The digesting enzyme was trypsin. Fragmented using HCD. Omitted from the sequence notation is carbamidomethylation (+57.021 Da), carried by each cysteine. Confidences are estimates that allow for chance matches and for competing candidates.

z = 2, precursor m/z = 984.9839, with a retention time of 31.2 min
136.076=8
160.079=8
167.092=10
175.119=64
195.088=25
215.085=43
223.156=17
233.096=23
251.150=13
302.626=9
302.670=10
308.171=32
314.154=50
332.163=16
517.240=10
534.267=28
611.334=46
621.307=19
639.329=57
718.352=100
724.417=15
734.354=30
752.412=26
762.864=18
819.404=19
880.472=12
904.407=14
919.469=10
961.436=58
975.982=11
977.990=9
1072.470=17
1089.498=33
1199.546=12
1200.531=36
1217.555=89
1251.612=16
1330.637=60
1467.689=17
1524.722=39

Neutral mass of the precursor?
1967.953 Da. Working: subtract the proton mass 1.00728 from the m/z, then multiply by 2.

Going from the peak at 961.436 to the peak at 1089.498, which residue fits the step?
The difference is 128.062, which corresponds to glutamine (Q), residue mass 128.059.

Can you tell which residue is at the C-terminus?
That is arginine (R).

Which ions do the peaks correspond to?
[(175.12, "y1 +R"), (534.27, "y4 +PFD"), (718.35, "y6 +PS"), (904.41, "y8 +GE"), (961.44, "y9 +G"), (1089.50, "y10 +Q"), (1217.56, "y11 +Q"), (1330.64, "y12 +I"), (1467.69, "y13 +H"), (734.35, "y13 2+"), (1524.72, "y14 +G"), (762.86, "y14 2+"), (819.40, "y15 2+ +L"), (919.47, "y17 2+ +TV"), (233.10, "b2 +MT"), (332.16, "b3 +V"), (639.33, "b6 +LGH"), (752.41, "b7 +I"), (880.47, "b8 +Q"), (1251.61, "b12"), (517.24, "y4-NH3"), (1072.47, "y10-NH3"), (1199.55, "y11-H2O"), (1200.53, "y11-NH3"), (215.09, "b2-H2O"), (314.15, "b3-H2O"), (611.33, "a6"), (724.42, "a7"), (975.98, "parent-H2O 2+"), (167.09, "int. GH-CO"), (195.09, "int. GH"), (223.16, "int. HI-CO"), (251.15, "int. HI"), (308.17, "int. LGH")]

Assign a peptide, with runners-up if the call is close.
MTVLGHIQQGGEPSPFDR
Reliability: 99%
Other candidates: none

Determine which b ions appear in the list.
b2, b3, b6, b7, b8 and b12.

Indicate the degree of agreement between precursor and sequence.
That is an error of +0.5 ppm, since the calculated m/z is 984.9834.

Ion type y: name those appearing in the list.
y1, y4, y6, y8, y9, y10, y11, y12, y13, y14, y15 and y17.